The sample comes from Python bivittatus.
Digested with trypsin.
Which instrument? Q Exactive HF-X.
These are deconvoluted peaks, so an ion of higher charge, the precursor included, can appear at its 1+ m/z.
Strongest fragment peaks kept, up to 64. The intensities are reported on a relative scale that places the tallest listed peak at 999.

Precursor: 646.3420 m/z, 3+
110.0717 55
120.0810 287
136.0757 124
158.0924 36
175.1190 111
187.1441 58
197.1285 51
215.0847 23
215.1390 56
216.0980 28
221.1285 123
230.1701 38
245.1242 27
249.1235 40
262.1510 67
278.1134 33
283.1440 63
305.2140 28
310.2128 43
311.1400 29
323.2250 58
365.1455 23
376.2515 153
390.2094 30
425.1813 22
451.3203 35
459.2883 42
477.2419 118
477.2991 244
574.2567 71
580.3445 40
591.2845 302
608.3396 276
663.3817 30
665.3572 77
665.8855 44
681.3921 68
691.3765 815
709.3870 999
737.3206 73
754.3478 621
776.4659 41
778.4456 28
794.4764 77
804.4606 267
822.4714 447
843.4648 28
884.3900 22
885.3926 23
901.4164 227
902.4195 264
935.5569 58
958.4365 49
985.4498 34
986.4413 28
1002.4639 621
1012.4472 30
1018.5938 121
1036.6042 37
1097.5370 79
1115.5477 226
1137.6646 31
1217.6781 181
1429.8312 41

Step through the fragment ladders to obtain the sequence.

The precursor's neutral mass is 1936.004 Da, given m/z 646.3420 and charge 3+.

y series, C-terminal residue first, counted from water plus a proton (19.018):
y1 175.1190: +156.1012 = R
y2 262.1510: +87.0320 = S
y3 390.2094: +128.0584 = Q
y4 477.2419: +87.0325 = S
y5 591.2845: +114.0426 = N
y6 754.3478: +163.0633 = Y
y7 901.4164: +147.0686 = F
y8 1002.4639: +101.0475 = T
y9 1115.5477: +113.0838 = L/I
Interval from the last y ion to the full peptide (MH+): 821.46 = a stretch of undetermined residues

b ladder, read from the N-terminal end, beginning with a proton (1.007):
b1 376.2515: +375.2442 = A with the terminal +304.21
b2 477.2991: +101.0476 = T
b3 608.3396: +131.0405 = M
b4 709.3870: +101.0474 = T
b5 822.4714: +113.0844 = L/I
b6 935.5569: +113.0855 = L/I
b7 1036.6042: +101.0473 = T

Answer: the peptide is [TMTpro]-ATMTILTFYNSQSR, with calculated mass 1936.005 Da. Telling L from I takes more than these masses.

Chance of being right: 99%
Peak annotations:
mz,ion
709.39,b4
691.38,b4-H2O
754.35,y6
1002.46,y8
822.47,b5
591.28,y5
120.08,Imm-F
608.34,b3
804.46,b5-H2O
477.30,b2
901.42,y7
1115.55,y9
376.25,b1
136.08,Imm-Y
221.13,internal TF-CO
1018.59,b7-H2O
477.24,y4
175.12,y1
1097.54,y9-H2O
794.48,a5
737.32,y6-NH3
574.26,y5-NH3
681.39,a4
262.15,y2
283.14,internal FY-CO
935.56,b6
187.14,internal TI-CO
215.14,internal TI
197.13,internal TI-H2O
459.29,b2-H2O
249.12,internal TF
580.34,a3
1036.60,b7
158.09,y1-NH3
278.11,internal YN
390.21,y3
311.14,internal FY
216.10,internal SQ
305.21,tag ion
245.12,y2-NH3
885.39,y7-NH3 iso1
365.15,internal YNS
884.39,y7-NH3
425.18,internal FYN